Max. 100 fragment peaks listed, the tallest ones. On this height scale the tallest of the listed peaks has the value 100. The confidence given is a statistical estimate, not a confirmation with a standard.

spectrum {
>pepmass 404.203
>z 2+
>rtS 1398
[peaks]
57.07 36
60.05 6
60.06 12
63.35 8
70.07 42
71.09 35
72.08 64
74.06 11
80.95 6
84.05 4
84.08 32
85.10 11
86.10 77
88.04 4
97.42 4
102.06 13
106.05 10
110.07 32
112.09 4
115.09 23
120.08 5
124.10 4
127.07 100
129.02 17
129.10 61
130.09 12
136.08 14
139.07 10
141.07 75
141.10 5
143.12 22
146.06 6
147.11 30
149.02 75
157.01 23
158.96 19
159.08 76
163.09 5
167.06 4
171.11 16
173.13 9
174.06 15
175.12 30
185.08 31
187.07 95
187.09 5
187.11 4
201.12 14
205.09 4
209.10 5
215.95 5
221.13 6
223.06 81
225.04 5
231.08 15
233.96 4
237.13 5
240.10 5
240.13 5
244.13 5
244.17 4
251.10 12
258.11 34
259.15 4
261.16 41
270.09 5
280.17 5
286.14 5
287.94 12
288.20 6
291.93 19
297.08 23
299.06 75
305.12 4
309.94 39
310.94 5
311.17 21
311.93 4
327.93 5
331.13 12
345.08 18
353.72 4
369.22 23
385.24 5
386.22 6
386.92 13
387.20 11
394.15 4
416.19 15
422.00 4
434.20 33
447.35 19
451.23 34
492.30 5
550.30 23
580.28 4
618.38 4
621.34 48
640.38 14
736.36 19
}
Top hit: ADAVW(kyn)NK [highly likely]
Modifications: oxidation to kynurenine on W5
Formula: C35H54N10O12
Explained intensity: 32%
Backbone bonds with an ion: 6 of 6
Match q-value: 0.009
From protein: Leucine-rich PPR motif-containing protein, mitochondrial (LRPPRC, P42704)
Species: Homo sapiens
Observed mass: 806.391 Da
Order taken from the database: none
Marked peaks: 147.11 (y1); 261.16 (y2); 451.23 (y3); 550.30 (y4); 621.34 (y5); 311.17 (y5(2+)); 736.36 (y6); 187.07 (b2); 258.11 (b3); 129.10 (y1-H2O); 130.09 (y1-NH3); 244.13 (y2-NH3); 434.20 (y3-NH3); 240.10 (b3-H2O); 159.08 (a2); 286.14 (DAV internal); 72.08 (V immonium); 84.08 (K-NH3 immonium); 88.04 (D immonium)

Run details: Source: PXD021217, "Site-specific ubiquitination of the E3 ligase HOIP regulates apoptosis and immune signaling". The sample originates from Homo sapiens. The sample: strain: HEK293T; material: cells; extract: GST-linear TUBE pulldown, in-gel tryptic digest. Digestion: trypsin. Fragment spectra were generated by HCD and measured on Q Exactive.